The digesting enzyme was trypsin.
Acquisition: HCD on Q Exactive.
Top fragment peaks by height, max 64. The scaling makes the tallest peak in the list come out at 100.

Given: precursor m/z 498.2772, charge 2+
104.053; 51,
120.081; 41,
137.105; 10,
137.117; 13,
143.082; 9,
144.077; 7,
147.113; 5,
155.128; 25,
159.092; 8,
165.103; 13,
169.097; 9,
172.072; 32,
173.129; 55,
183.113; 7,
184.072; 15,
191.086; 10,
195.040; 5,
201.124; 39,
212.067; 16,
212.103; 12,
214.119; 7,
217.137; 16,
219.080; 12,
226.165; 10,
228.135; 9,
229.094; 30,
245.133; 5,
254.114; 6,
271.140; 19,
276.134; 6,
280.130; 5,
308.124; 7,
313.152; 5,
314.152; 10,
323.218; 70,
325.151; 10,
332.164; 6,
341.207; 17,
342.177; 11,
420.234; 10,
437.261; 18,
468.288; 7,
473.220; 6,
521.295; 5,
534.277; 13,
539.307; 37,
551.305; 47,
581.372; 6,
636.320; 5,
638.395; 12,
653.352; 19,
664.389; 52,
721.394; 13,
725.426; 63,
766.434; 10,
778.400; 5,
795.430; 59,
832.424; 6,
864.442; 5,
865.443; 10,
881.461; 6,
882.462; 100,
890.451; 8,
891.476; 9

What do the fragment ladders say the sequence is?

The precursor ion (m/z 498.2772, charge 2+) has a neutral mass of 994.540 Da.

We read the y series from the C-terminus, starting from water plus a proton (19.018):
y1 155.128: +136.110 = K(+8.01)
y2 226.165: +71.037 = A
y3 323.218: +97.053 = P
y4 437.261: +114.043 = N
y5 551.305: +114.044 = N
y6 664.389: +113.084 = L/I
y7 795.430: +131.041 = M
y8 882.462: +87.032 = S
Difference between MH+ and the last y ion: 113.09 = L/I

b series read N-terminus first; origin at a proton (1.007):
b2 201.124: +200.117 = perhaps L/I + S, or T + V (order unknown)
b3 332.164: +131.040 = M

Result: ISMINNPAK[Label:13C(6)15N(2)], 994.536 Da (calculated). These steps cannot tell L from I.

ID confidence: high, 99%
Fragment matches: 155.128 y1+, 226.165 y2+, 323.218 y3+, 437.261 y4+, 551.305 y5+, 664.389 y6+, 795.430 y7+, 882.462 y8+, 201.124 b2+, 332.164 b3+, 137.117 y1-H2O+, 420.234 y4-NH3+, 534.277 y5-NH3+, 778.400 y7-NH3+, 865.443 y8-NH3+, 183.113 b2-H2O+, 314.152 b3-H2O+, 173.129 a2+, 169.097 int. PA, 191.086 int. SM-CO, 212.103 int. NP, 217.137 int. MI-CO, 219.080 int. SM, 228.135 int. IN, 229.094 int. NN, 245.133 int. MI, 342.177 int. INN, 473.220 int. MINN, 104.053 imm. M